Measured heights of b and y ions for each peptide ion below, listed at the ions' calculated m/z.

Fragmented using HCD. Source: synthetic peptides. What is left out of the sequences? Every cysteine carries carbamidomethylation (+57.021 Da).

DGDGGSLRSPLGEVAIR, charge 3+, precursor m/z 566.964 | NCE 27
173.056[21] b2,
175.119[5] y1,
229.658[1] y4²⁺,
288.083[21] b3,
288.203[3] y2,
322.690[1] y6²⁺,
345.104[5] b4,
359.240[14] y3,
379.675[2] b8²⁺,
402.126[3] b5,
423.191[2] b9²⁺,
427.758[6] y8²⁺,
458.309[15] y4,
471.274[4] y9²⁺,
471.717[6] b10²⁺,
489.158[1] b6,
528.259[4] b11²⁺,
549.325[12] y10²⁺,
556.770[3] b12²⁺,
587.351[7] y5,
605.867[22] y11²⁺,
621.291[4] b13²⁺,
644.373[43] y6,
649.383[24] y12²⁺,
677.894[40] y13²⁺,
706.404[100] y14²⁺,
757.457[7] y7,
758.343[1] b8,
763.918[36] y15²⁺,
792.429[4] y16²⁺,
845.375[4] b9,
854.509[3] y8,
941.541[2] y9,
1055.512[1] b11,
1112.533[1] b12,
1241.576[1] b13

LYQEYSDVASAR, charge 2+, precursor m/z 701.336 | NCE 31
175.119[31] y1,
333.188[11] y3,
404.225[17] y4,
405.213[14] b3,
503.294[30] y5,
534.256[12] b4,
618.321[24] y6,
705.353[64] y7,
868.416[100] y8,
997.458[70] y9,
1125.517[56] y10

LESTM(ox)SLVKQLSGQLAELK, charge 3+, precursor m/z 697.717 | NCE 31
147.113[21] y1,
243.134[87] b2,
260.197[33] y2,
330.166[7] b3,
389.239[14] y3,
460.277[18] y4,
567.297[6] b10²⁺,
573.361[13] y5,
607.859[15] y11²⁺,
657.393[6] y12²⁺,
701.419[3] y6,
757.451[16] y14²⁺,
758.441[32] y7,
759.895[2] b14²⁺,
816.437[3] b15²⁺,
830.969[15] y15²⁺,
845.473[72] y8,
881.493[21] y16²⁺,
925.009[100] y17²⁺,
958.557[33] y9,
989.530[27] y18²⁺,
1005.529[3] b9,
1086.615[18] y10,
1133.587[4] b10,
1214.710[16] y11,
1313.779[8] y12

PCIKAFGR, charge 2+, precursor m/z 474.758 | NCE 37
175.119[40] y1,
232.140[7] y2,
258.091[77] b2,
289.674[5] y5²⁺,
346.216[3] y6²⁺,
371.175[6] b3,
379.209[18] y3,
426.231[23] y7²⁺,
450.246[63] y4,
578.341[100] y5,
691.425[80] y6,
717.375[2] b6,
851.456[62] y7

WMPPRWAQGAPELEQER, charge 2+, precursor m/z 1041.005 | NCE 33
175.119[47] y1,
304.162[3] y2,
318.127[14] b2,
432.220[32] y3,
561.263[4] y4,
668.334[10] b5,
674.347[32] y5,
825.398[4] b14²⁺,
833.918[5] y14²⁺,
882.445[100] y15²⁺,
900.442[32] y7,
947.965[10] y16²⁺,
1028.501[15] y9,
1053.509[4] b8,
1156.559[4] y10,
1181.567[18] b10,
1227.596[15] y11,
1407.663[17] b12,
1413.676[15] y12,
1649.789[13] b14

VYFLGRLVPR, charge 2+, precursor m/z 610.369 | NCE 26
175.119[45] y1,
263.139[37] b2,
272.172[48] y2,
410.207[24] b3,
479.303[14] y8²⁺,
484.324[12] y4,
736.414[12] b6,
948.567[100] b8,
1045.619[29] b9

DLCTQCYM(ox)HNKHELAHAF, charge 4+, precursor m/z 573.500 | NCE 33
166.086[100] y1,
229.118[60] b2,
237.123[40] y2,
374.182[27] y3,
389.149[14] b3,
412.706[16] y7²⁺,
445.219[11] y4,
476.754[4] y8²⁺,
505.238[6] y12³⁺,
533.775[11] y9²⁺,
558.303[10] y5,
558.582[12] y13³⁺,
601.268[10] y14³⁺,
602.305[16] y10²⁺,
634.951[30] y15³⁺,
675.822[10] y11²⁺,
687.346[14] y6,
688.294[35] y16³⁺,
757.354[14] y12²⁺,
824.405[12] y7,
837.369[26] y13²⁺,
901.398[8] y14²⁺,
952.500[4] y8